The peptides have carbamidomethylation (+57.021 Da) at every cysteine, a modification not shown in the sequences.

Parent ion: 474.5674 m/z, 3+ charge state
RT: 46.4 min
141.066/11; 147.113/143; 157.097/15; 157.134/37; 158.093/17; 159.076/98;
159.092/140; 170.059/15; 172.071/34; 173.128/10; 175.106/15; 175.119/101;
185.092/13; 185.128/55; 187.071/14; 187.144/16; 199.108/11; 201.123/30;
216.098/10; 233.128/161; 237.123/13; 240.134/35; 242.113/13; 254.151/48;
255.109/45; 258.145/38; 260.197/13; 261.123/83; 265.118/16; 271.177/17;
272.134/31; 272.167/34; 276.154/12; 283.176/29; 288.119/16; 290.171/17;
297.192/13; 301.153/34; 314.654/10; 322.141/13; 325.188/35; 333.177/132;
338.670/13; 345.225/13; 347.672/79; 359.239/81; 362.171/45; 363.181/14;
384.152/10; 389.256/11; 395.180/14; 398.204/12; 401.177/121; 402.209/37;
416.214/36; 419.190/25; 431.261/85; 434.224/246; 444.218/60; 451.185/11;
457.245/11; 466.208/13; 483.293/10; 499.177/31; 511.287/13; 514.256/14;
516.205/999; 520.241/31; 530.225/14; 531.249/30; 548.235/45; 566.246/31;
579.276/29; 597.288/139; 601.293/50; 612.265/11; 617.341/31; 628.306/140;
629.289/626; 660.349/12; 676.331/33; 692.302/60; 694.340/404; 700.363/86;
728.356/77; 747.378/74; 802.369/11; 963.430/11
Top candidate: DREDLVPYTGEK (0.99)
PTMs: none
Intensity explained: 70%
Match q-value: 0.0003
Protein: Tropomodulin-1 (TMOD1, P28289)
Protein positions: 80-91
Protein's organism: Homo sapiens
Observed mass: 1420.680 Da
Marked peaks:
147.113,y1
276.154,y2
333.177,y3
434.224,y4
597.288,y5
694.340,y6
347.672,y6++
272.134,b2
401.177,b3
516.205,b4
629.289,b5
728.356,b6
258.145,y2-H2O
416.214,y4-H2O
579.276,y5-H2O
676.331,y6-H2O
338.670,y6-H2O++
255.109,b2-NH3
384.152,b3-NH3
499.177,b4-NH3
612.265,b5-NH3
601.293,a5
700.363,a6
141.066,internal TG-H2O
159.076,internal TG
187.071,internal GE
233.128,internal PY-CO
237.123,internal YT-CO
261.123,internal PY
265.118,internal YT
288.119,internal TGE
322.141,internal YTG
362.171,internal PYT
419.190,internal PYTG
451.185,internal YTGE
548.235,internal PYTGE

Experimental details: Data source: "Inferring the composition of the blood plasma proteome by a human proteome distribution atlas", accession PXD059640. Species of origin: Homo sapiens. Proteolytic enzyme: trypsin. Which instrument and fragmentation? Q Exactive and HCD.